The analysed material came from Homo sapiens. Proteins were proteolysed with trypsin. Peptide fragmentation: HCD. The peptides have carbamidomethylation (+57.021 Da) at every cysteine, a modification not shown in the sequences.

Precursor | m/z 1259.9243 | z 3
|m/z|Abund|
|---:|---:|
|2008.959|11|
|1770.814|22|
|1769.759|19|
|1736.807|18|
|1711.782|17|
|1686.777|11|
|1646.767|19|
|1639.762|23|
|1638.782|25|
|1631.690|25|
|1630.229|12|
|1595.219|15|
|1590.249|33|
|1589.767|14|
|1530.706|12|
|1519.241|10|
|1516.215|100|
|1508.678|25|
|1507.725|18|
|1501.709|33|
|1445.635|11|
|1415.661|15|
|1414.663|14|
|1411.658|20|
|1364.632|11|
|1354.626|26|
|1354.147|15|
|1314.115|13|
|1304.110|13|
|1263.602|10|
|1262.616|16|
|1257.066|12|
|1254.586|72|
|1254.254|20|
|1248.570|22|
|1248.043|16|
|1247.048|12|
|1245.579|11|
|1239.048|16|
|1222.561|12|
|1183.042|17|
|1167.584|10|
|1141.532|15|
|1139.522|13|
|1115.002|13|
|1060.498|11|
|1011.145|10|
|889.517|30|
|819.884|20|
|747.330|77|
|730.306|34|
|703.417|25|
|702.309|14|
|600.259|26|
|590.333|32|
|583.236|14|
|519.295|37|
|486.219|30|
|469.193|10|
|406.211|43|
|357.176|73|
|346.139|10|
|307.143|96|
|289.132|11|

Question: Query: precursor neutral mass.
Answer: A neutral mass of 3776.751 Da follows from (m/z − 1.00728) × 3.

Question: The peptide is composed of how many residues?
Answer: 32 residues long.

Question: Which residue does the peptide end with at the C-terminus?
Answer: The residue is lysine (K).

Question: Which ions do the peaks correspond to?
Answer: 289.132: y2-H2O | 307.143: y2 | 357.176: b3 | 406.211: y3 | 469.193: b4-NH3 | 486.219: b4 | 519.295: y4 | 583.236: b5-NH3 | 590.333: y5 | 600.259: b5 | 703.417: y6 | 730.306: b6-NH3 | 747.330: b6 | 819.884: y14++ | 889.517: y8 | 1183.042: y20++ | 1247.048: y21++ | 1254.254: prec-NH3+++ | 1254.586: prec-NH3+++ isotope | 1414.663: y12 | 1415.661: y12 isotope | 1501.709: y13 | 1516.215: y26++ | 1589.767: y27++ | 1630.229: b28++ | 1646.767: y28++ | 1686.777: b29++ | 2008.959: b17

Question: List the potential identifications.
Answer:
- NELENFPLNTIQHCQAVMHSCSYDSVLALVCK (very high)

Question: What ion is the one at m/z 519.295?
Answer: Assignment for m/z 519.295: y4, i.e. the last 4 residues (LVCK), charge 1+.

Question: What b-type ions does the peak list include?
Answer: b3, b4, b5, b6, b17, b28 and b29.

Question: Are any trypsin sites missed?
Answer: Missed cleavages: none.

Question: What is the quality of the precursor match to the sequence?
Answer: Error +2.4 ppm vs. calculated m/z 1259.9212.